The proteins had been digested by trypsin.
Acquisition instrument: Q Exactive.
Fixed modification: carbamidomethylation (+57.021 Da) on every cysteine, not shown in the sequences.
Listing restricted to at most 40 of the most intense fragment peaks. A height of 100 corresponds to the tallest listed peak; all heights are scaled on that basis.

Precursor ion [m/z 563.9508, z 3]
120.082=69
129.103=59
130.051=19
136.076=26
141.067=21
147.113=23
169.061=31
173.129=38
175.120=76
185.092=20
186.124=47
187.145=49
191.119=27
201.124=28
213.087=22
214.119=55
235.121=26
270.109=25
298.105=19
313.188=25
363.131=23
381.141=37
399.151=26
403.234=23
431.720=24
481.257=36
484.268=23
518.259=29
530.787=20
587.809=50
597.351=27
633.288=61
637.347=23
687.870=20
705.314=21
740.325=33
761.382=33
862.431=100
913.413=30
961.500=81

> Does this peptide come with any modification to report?
No, there is none to report.

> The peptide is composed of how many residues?
15 residues long.

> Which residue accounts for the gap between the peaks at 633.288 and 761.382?
Subtraction gives 128.094, which matches the residue mass of lysine (K) (128.095).

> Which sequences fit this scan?
  EGETVNVVTKDDVER	0.99

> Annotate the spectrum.
| m/z | ion |
|---|---|
| 169.061 | b(2)-18 |
| 173.129 | int(TV-28) |
| 175.120 | y(1) |
| 186.124 | int(VN-28) |
| 201.124 | int(TV) |
| 214.119 | int(VN) |
| 298.105 | b(3)-18 |
| 313.188 | int(VNV) |
| 399.151 | b(4)-18 |
| 403.234 | y(3) |
| 431.720 | y(7)^2 |
| 481.257 | y(8)^2 |
| 518.259 | y(4) |
| 530.787 | y(9)^2 |
| 587.809 | y(10)^2 |
| 633.288 | y(5) |
| 637.347 | y(11)^2 |
| 687.870 | y(12)^2 |
| 761.382 | y(6) |
| 862.431 | y(7) |
| 961.500 | y(8) |

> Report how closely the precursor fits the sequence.
Calculated m/z: 563.9478; error: +5.2 ppm.

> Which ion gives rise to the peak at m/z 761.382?
The signal at m/z 761.382 is annotated y(6): the last 6 residues (KDDVER), charge 1+.

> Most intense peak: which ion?
m/z 862.431 is due to y(7), that is, the last 7 residues (TKDDVER), charge 1+.